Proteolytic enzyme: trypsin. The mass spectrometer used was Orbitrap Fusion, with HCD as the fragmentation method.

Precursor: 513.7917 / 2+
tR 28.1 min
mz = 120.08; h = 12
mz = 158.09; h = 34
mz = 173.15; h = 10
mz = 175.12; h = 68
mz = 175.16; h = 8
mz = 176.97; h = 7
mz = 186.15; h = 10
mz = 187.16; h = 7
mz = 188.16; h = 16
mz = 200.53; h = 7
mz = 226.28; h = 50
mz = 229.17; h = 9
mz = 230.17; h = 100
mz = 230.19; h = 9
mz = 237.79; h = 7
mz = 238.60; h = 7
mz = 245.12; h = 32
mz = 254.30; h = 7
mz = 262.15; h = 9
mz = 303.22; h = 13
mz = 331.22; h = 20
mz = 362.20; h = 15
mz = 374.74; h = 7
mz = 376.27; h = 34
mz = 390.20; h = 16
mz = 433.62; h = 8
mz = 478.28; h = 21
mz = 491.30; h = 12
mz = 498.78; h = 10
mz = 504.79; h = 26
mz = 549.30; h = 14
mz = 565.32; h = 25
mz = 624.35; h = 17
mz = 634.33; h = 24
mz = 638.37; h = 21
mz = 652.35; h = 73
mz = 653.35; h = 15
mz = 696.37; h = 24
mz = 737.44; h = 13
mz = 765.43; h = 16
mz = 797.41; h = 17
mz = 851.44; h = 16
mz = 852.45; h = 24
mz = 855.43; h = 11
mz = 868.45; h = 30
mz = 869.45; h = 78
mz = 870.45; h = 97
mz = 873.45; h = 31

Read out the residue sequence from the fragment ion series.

Precursor record: m/z 513.7917 | charge 2+ | neutral mass 1025.569 Da.

y ions: C-terminus first, starting mass water plus a proton (19.018):
y1 175.12: +156.10 = R
y2 262.15: +87.03 = S
y? 549.30: +287.15 = possibly M + R (order not shown)
y? 696.37: +147.07 = F
Step from the final y ion to the whole peptide (MH+): 330.21 = T with the terminal +229.16

b series, N-terminal residue first, counted from a proton (1.007):
b1 331.22: +330.21 = T with the terminal +229.16
b2 478.28: +147.06 = F
b3 565.32: +87.04 = S
b4 652.35: +87.03 = S
b5 765.43: +113.08 = L/I
b6 852.45: +87.02 = S
Gap between the last b ion and the whole peptide (MH+, less water): 156.12 = R

The peptide (tmt)-TFSSISR is the match, with a theoretical mass of 1025.571 Da. The ladders do not distinguish L from I.

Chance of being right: 0.98
Peak identities: 120.08 F immonium; 158.09 y1-NH3; 175.12 y1; 230.17 intact tag; 245.12 y2-NH3; 262.15 y2; 303.22 a1; 331.22 b1; 478.28 b2; 504.79 precursor-H2O++; 549.30 y5; 565.32 b3; 624.35 a4; 634.33 b4-H2O; 652.35 b4; 696.37 y6; 737.44 a5; 765.43 b5; 852.45 b6